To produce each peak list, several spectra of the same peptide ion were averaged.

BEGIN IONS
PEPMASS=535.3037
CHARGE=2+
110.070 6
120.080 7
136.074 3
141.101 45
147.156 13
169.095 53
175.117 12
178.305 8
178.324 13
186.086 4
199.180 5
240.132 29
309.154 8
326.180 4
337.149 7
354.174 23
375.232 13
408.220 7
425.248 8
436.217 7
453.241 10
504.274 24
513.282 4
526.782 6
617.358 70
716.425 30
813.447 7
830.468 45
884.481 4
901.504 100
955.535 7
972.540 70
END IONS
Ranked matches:
1. PAANVLETVR - 0.99
Elemental formula: C46H80N14O15; Monoisotopic mass: 1068.5928 Da; Intensity explained: 87%; Protein's organism: Escherichia coli; Stretches of unproven order: T8-V9
Matched peaks:
ion	m/z
y8	901.504
y5	617.358
y9	972.540
b2	169.095
y7	830.468
a2	141.101
y6	716.425
b3	240.132
y4	504.274
b4	354.174
y3	375.232
y1	175.117
b5	453.241
a5	425.248
b5-NH3	436.217
y7-NH3	813.447
b4-NH3	337.149
p-NH3++	526.782
y8-NH3	884.481
internal-AN	186.086
a4	326.180

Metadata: Taxonomy: Escherichia coli. Fragmentation mode: HCD.